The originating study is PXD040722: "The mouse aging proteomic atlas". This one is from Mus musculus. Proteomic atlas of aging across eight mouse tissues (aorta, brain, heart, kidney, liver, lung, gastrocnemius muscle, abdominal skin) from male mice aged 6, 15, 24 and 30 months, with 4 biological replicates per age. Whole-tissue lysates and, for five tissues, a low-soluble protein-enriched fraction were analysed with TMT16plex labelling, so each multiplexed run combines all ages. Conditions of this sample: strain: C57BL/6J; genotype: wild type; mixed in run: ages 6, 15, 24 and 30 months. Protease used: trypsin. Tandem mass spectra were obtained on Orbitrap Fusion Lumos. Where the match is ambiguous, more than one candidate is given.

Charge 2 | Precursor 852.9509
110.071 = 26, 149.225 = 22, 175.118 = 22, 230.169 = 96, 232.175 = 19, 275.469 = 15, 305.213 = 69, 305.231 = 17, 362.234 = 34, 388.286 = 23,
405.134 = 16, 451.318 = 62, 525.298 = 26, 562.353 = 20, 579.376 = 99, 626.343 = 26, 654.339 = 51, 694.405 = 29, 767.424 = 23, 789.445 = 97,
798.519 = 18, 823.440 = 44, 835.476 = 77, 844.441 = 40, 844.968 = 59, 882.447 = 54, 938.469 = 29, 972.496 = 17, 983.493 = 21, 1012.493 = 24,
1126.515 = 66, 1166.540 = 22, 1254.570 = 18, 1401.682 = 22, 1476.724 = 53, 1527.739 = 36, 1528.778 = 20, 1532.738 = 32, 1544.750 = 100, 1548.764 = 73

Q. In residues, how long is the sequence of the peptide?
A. Length: 9 residues.

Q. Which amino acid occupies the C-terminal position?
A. Lysine, symbol K.

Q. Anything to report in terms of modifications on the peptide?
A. Yes (a TMTpro tag on the N-terminus and a TMTpro tag on K9).

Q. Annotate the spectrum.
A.
y2: 579.38
intact tag: 305.21
b7: 1126.52
y1: 451.32
b5: 882.45
b3: 654.34
y4: 823.44
p-NH3²⁺: 844.44
b1: 362.23
y5: 938.47
y3: 694.41
b2: 525.30
a3: 626.34
b4: 767.42
y2-NH3: 562.35
b8: 1254.57

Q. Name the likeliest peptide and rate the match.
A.
- [TMTpro]-GYELDEDQK[TMTpro] (confident)

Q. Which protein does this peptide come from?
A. Multiple epidermal growth factor-like domains protein 6 (Megf6, Q80V70), residues 362 to 370.

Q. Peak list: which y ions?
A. y1, y2, y3, y4 and y5.